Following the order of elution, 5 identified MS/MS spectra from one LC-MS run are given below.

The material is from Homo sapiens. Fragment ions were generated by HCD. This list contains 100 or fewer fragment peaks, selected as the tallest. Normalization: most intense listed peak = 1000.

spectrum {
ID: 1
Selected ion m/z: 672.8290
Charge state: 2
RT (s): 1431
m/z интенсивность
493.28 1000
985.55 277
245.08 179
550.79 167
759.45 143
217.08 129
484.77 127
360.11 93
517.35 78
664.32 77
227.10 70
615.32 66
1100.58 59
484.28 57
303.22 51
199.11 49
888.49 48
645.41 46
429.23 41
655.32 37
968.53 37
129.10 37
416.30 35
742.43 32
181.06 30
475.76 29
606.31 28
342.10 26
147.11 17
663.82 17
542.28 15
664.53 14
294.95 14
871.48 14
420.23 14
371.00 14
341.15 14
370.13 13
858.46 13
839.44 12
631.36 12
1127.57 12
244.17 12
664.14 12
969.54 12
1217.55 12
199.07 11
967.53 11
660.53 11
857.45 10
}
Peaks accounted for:
y1 +K	147.11
y2 +R	303.22
y3 +L	416.30
y4 +T	517.35
y5 +Q	645.41
y6 +N	759.45
y7 +E	888.49
y8 +P	985.55
y8^2	493.28
y9 +D	1100.58
y9^2	550.79
y10^2 +E	615.32
b2 +DE	245.08
b3 +D	360.11
y1-H2O	129.10
y6-NH3	742.43
y7-NH3	871.48
y8-H2O	967.53
y8-NH3	968.53
y8-H2O^2	484.28
y8-NH3^2	484.77
y9-NH3^2	542.28
y10-H2O^2	606.31
b3-H2O	342.10
a2	217.08
precursor-H2O^2	663.82
precursor-NH3^2	664.32
PE-CO internal	199.11
PE internal	227.10
PEN internal	341.15
Sequence: DEDPENQTLRK, 0.99
Error: +8.7 ppm; Explained intensity: 90%; Bond coverage: 10 of 10; Taxon: Homo sapiens

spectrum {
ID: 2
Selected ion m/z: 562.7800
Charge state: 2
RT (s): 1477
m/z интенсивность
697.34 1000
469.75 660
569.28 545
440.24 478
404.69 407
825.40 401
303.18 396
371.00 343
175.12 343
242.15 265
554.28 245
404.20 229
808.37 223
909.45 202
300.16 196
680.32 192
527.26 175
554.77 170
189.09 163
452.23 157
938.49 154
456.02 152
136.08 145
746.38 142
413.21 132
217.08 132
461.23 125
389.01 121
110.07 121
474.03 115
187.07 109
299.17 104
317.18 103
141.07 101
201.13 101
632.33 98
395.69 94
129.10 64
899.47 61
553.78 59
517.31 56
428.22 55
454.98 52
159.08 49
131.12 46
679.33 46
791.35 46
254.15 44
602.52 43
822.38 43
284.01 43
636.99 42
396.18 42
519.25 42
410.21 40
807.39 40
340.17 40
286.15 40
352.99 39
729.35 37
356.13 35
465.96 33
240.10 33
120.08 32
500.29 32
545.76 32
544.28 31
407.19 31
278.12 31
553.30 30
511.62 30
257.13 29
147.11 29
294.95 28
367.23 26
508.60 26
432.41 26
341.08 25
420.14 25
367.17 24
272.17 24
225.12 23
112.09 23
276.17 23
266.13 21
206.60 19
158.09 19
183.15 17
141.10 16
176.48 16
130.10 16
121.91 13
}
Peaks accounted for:
y1 +R	175.12
y2 +Q	303.18
y3 +H	440.24
y4 +E	569.28
y5 +Q	697.34
y6 +Q	825.40
y6^2	413.21
y7 +L	938.49
y7^2	469.75
y8^2 +D	527.26
b2 +AD	187.07
b3 +L	300.16
b4 +Q	428.22
b7 +QEH	822.38
y1-NH3	158.09
y2-NH3	286.15
y5-H2O	679.33
y5-NH3	680.32
y5-H2O^2	340.17
y6-H2O	807.39
y6-NH3	808.37
y6-H2O^2	404.20
y6-NH3^2	404.69
y7-NH3^2	461.23
b4-H2O	410.21
a2	159.08
a3	272.17
precursor-H2O^2	553.78
LQ internal	242.15
QQ internal	257.13
HQ internal	266.13
imm. H	110.07
imm. R-NH3	112.09
Sequence: ADLQQEHQR, 0.99
Error: +7.5 ppm; Explained intensity: 62%; Bond coverage: 8 of 8; Taxon: Homo sapiens

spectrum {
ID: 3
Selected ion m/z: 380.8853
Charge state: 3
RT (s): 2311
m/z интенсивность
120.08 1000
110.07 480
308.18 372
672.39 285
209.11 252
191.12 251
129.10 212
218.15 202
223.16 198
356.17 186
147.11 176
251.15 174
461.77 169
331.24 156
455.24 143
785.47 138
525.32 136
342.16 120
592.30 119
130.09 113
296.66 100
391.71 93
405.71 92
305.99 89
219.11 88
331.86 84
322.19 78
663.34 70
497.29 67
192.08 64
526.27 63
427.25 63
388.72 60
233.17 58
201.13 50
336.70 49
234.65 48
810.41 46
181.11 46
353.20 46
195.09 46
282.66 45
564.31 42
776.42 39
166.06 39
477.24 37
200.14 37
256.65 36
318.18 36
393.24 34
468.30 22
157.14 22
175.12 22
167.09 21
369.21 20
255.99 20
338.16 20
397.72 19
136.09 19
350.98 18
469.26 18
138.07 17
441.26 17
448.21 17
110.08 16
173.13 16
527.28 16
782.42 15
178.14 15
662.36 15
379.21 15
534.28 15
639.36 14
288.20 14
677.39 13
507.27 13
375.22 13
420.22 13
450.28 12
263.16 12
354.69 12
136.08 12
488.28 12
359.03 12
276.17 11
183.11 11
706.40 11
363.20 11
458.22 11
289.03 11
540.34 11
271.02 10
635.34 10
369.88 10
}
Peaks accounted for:
y1 +K	147.11
y2 +A	218.15
y3 +I	331.24
y4 +H	468.30
y4^2	234.65
y5 +G	525.32
y5^2	263.16
y6 +F	672.39
y6^2	336.70
y7 +I	785.47
y7^2	393.24
y8^2 +H	461.77
y8^3	308.18
y9^2 +A	497.29
y9^3	331.86
b2 +FA	219.11
b3 +H	356.17
b4 +I	469.26
b7 +FGH	810.41
b7^2	405.71
y1-H2O	129.10
y1-NH3	130.09
y2-H2O	200.14
y2-NH3	201.13
b3-H2O	338.16
a2	191.12
a4	441.26
a7	782.42
GH-CO internal	167.09
AH-CO internal	181.11
GH internal	195.09
AH internal	209.11
HI-CO internal	223.16
HI internal	251.15
AHI internal	322.19
FGH internal	342.16
GHIA internal	379.21
HIFG internal	455.24
imm. H	110.07
imm. F	120.08
Sequence: FAHIFGHIAK, 0.99
Error: +8.8 ppm; Explained intensity: 78%; Bond coverage: 9 of 9; Taxon: Homo sapiens

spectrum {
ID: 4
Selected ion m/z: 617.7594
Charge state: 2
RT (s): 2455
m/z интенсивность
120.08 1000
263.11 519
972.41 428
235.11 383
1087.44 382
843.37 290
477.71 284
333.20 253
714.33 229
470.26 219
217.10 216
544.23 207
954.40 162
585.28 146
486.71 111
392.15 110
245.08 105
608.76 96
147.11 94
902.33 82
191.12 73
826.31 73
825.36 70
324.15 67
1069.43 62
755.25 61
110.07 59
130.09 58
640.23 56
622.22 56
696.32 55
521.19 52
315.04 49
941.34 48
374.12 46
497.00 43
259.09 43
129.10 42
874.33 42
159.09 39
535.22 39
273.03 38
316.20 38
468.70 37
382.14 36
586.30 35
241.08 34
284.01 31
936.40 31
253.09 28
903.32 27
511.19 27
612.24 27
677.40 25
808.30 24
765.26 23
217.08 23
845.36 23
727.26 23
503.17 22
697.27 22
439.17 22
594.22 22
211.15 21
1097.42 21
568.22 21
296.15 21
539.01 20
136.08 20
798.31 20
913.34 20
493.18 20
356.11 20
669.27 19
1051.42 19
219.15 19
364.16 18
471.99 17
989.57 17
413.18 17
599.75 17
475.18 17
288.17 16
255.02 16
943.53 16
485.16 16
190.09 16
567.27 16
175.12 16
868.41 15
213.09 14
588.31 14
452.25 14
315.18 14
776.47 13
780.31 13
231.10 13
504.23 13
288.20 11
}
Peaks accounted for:
y1 +K	147.11
y2 +W	333.20
y3 +H	470.26
y4 +D	585.28
y5 +E	714.33
y6 +E	843.37
y7 +E	972.41
y7^2	486.71
y8 +D	1087.44
y8^2	544.23
b2 +FD	263.11
b3 +E	392.15
b4 +E	521.19
b6 +ED	765.26
b7 +H	902.33
y1-H2O	129.10
y1-NH3	130.09
y2-H2O	315.18
y3-H2O	452.25
y4-H2O	567.27
y5-H2O	696.32
y6-H2O	825.36
y6-H2O^2	413.18
y7-H2O	954.40
y7-H2O^2	477.71
y8-H2O	1069.43
y8-H2O^2	535.22
a2	235.11
a3	364.16
a7	874.33
precursor-H2O^2	608.76
DE-CO internal	217.08
EE-CO internal	231.10
EE-H2O internal	241.08
DE internal	245.08
DH internal	253.09
EE internal	259.09
HW-CO internal	296.15
HW internal	324.15
DEE-H2O internal	356.11
DEE internal	374.12
EDH internal	382.14
DHW internal	439.17
EEDH internal	511.19
EDHW internal	568.22
imm. H	110.07
imm. F	120.08
imm. W	159.09
Sequence: FDEEEDHWK, 0.99
Error: +8.4 ppm; Explained intensity: 80%; Bond coverage: 8 of 8; Taxon: Homo sapiens

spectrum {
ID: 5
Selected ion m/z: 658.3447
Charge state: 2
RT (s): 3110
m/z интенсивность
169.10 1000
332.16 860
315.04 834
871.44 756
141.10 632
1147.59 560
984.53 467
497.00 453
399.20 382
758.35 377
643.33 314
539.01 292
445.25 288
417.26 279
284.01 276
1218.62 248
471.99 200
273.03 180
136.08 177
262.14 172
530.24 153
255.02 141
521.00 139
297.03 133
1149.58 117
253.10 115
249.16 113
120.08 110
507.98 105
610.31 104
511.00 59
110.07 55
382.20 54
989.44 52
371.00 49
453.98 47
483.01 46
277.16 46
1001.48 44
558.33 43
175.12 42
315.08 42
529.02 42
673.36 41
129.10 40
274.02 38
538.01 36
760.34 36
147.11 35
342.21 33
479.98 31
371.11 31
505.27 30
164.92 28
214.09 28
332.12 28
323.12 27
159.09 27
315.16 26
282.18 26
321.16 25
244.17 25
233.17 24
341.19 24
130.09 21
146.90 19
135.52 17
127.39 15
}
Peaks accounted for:
y1 +K	147.11
y2 +D	262.14
y3 +H	399.20
y4 +M	530.24
y5 +L	643.33
y6 +D	758.35
y7 +I	871.44
y8 +L	984.53
y9 +Y	1147.59
y10 +A	1218.62
b2 +PA	169.10
b3 +Y	332.16
b4 +L	445.25
b5 +I	558.33
b6 +D	673.36
y1-H2O	129.10
y1-NH3	130.09
a2	141.10
a4	417.26
YL-CO internal	249.16
HD internal	253.10
YL internal	277.16
LID internal	342.21
LMH internal	382.20
YLID internal	505.27
imm. H	110.07
imm. Y	136.08
Sequence: PAYLIDLMHDK, 0.99
Error: +8.1 ppm; Explained intensity: 64%; Bond coverage: 10 of 10; Taxon: Homo sapiens